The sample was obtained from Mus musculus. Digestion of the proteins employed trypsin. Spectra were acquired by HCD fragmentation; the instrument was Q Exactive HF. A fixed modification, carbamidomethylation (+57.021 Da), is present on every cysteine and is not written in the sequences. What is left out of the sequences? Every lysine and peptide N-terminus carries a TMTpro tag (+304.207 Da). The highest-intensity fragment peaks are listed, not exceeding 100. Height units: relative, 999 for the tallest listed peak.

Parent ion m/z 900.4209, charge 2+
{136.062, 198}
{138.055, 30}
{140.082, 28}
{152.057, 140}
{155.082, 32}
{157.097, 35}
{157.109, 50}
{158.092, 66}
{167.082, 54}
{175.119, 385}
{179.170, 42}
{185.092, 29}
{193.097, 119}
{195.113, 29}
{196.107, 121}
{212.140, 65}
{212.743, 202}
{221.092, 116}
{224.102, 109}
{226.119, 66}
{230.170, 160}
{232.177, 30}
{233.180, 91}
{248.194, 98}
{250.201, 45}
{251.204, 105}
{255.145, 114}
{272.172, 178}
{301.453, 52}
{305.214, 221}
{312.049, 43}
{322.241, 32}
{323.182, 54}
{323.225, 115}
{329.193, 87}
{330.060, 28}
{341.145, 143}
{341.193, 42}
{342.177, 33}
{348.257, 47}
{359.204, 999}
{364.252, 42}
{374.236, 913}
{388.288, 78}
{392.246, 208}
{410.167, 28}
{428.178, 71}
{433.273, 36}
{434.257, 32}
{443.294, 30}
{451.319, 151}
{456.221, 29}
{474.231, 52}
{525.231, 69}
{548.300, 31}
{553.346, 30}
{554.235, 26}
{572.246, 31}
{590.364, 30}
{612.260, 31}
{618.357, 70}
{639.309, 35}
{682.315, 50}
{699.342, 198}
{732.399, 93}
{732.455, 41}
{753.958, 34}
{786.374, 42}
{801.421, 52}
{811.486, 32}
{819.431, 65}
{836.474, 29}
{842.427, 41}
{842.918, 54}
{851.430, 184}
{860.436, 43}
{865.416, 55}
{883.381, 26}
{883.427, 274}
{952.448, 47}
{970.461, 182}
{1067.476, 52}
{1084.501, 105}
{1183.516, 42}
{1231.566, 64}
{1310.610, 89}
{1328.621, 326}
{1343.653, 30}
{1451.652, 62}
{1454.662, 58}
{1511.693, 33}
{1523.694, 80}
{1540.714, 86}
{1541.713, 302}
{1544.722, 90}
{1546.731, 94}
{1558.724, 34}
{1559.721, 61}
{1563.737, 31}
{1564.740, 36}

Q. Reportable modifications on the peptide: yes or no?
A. Yes, as follows: phosphorylation on S1.

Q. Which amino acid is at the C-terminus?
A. Arginine, i.e. R.

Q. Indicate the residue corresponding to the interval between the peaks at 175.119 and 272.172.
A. That is a gap of 97.053, so it matches proline (P) (residue mass 97.053).

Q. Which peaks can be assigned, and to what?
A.
ion	m/z
y1	175.12
y2	272.17
y3	359.20
y4	474.23
y6	699.34
y7	786.37
y8	883.43
y9	970.46
y10	1084.50
y11	1231.57
y12	1328.62
y1-18	157.11
y1-17	158.09
y2-17	255.15
y3-18	341.19
y3-17	342.18
y4-18	456.22
y6-17	682.32
y8-18	865.42
y9-18	952.45
y10-17	1067.48
y12-18	1310.61
b3-98	618.36
b4-98	732.40
b5-98	819.43
b10-98	1343.65
precursor-98^2+	851.43
internal-PQD	341.15
internal-SPQD	428.18
internal-PSPQD	525.23
internal-PSPQDS	612.26
tag ion	305.21

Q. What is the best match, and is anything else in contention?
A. S[+79.9663]PFNSPSPQDSPR 99%

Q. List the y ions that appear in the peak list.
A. y1, y2, y3, y4, y6, y7, y8, y9, y10, y11 and y12.

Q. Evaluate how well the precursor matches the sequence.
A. Expected m/z 900.4179; deviation +3.4 ppm.

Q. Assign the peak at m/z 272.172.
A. Ion y2 is the peak at m/z 272.172: the last 2 residues (PR), charge 1+.